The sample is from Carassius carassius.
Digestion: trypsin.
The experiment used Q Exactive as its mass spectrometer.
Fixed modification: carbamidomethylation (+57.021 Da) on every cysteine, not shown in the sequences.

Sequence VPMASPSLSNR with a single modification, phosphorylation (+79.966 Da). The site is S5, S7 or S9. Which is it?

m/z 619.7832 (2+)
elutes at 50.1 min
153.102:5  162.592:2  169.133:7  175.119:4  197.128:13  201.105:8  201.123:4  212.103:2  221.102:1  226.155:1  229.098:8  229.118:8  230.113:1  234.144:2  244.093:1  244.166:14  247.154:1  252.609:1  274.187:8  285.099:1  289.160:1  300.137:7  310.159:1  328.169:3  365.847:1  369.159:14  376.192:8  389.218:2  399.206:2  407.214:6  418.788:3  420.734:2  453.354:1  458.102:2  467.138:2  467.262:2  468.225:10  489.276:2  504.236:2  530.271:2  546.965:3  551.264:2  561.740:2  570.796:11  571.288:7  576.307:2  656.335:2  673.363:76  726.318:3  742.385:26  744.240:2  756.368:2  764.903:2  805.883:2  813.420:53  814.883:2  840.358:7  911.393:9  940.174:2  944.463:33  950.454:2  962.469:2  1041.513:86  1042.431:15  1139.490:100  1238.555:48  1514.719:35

A fit to y5 at 576.307 and y6 at 673.363 is obtained with S5 and not with S7. The fragment evidence, y3 at 376.192, y4 at 489.276 and y6 at 673.363, agrees with S5 but not with S9. It sits on S5: VPMAS[+79.9663]PSLSNR.

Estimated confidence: 0.99
Fragment matches: a2 (169.133), y1 (175.119), b2 (197.128), int PM-CO (201.105), int SL (201.123), int PM (229.098), y2 (289.160), int PMA (300.137), b3-H2O (310.159), b3 (328.169), y3 (376.192), b4 (399.206), y8-H3PO4++ (407.214), int PMAS[+79.9663] (467.138), b5-H3PO4 (468.225), y4 (489.276), y10-NH3++ (561.740), precursor-H3PO4++ (570.796), y5 (576.307), y6-NH3 (656.335), y6 (673.363), y7-H3PO4 (742.385), y8-H3PO4 (813.420), y7 (840.358), y8 (911.393), y9-H3PO4 (944.463), y10-H3PO4 (1041.513), y9 (1042.431), y10 (1139.490), precursor (1238.555)